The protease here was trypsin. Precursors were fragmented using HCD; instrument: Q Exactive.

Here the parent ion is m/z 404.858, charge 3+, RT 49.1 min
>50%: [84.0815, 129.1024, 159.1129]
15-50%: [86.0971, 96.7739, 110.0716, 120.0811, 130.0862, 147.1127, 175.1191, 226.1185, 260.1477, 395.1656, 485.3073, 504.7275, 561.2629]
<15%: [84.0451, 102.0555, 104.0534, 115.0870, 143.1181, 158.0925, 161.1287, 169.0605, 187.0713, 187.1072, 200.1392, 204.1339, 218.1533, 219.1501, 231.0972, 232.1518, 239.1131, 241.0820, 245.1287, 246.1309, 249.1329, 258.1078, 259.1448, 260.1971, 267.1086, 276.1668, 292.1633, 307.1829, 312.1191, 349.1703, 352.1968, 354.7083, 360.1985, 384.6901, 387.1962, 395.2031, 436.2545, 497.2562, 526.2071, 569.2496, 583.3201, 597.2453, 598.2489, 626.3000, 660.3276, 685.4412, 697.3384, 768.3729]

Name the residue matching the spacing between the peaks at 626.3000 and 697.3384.
For a gap of 71.0384, the match is alanine (A), with residue mass 71.0371.

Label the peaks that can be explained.
mz,ion
175.1191,y_1
360.1985,y_3
497.2562,y_4
249.1329,y_4^2
626.3000,y_5
697.3384,y_6
349.1703,y_6^2
768.3729,y_7
384.6901,y_7^2
158.0925,y_1-17
569.2496,b_6-18
84.0451,imm E-18
86.0971,imm L/I
102.0555,imm E
110.0716,imm H

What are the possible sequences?
SLDEAAEHNAR [99%]

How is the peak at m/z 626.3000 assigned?
m/z 626.3000 represents y_5, namely the last 5 residues (EHNAR), charge 1+.